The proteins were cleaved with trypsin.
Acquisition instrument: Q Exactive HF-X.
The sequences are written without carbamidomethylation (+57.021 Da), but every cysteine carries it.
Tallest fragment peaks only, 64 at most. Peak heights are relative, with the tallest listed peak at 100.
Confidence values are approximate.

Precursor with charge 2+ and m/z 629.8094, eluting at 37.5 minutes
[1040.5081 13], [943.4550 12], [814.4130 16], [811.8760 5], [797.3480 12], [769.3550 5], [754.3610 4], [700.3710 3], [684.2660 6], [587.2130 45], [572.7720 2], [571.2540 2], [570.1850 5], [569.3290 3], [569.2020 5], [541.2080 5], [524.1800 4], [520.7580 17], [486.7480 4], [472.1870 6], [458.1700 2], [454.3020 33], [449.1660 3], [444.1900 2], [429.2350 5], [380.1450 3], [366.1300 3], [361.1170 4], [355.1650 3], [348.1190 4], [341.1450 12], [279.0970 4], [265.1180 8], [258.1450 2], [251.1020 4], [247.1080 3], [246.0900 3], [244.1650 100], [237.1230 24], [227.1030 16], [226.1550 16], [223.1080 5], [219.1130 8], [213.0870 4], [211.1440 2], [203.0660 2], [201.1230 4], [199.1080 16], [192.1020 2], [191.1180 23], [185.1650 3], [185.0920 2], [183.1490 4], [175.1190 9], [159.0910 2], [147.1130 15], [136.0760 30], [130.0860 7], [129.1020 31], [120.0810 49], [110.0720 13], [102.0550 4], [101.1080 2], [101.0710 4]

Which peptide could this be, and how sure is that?
FAPENMDPIPK
Conf.: very strong

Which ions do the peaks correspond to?
101.1080 -> immonium K; 102.0550 -> immonium E; 120.0810 -> immonium F; 129.1020 -> y_1-H2O; 130.0860 -> y_1-NH3; 147.1130 -> y_1; 183.1490 -> int(PI-CO); 185.0920 -> int(DP-CO); 191.1180 -> a_2; 199.1080 -> int(PE-CO); 211.1440 -> int(PI); 213.0870 -> int(DP); 219.1130 -> b_2; 226.1550 -> y_2-H2O; 227.1030 -> int(PE); 244.1650 -> y_2; 246.0900 -> int(NM); 341.1450 -> int(PEN); 361.1170 -> int(NMD); 454.3020 -> y_4; 458.1700 -> int(NMDP); 472.1870 -> int(PENM); 520.7580 -> y_9²⁺; 569.3290 -> y_5; 587.2130 -> int(PENMD); 684.2660 -> int(PENMDP); 700.3710 -> y_6; 814.4130 -> y_7; 943.4550 -> y_8; 1040.5081 -> y_9

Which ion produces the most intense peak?
It is y_2 at m/z 244.1650: the last 2 residues (PK), charge 1+.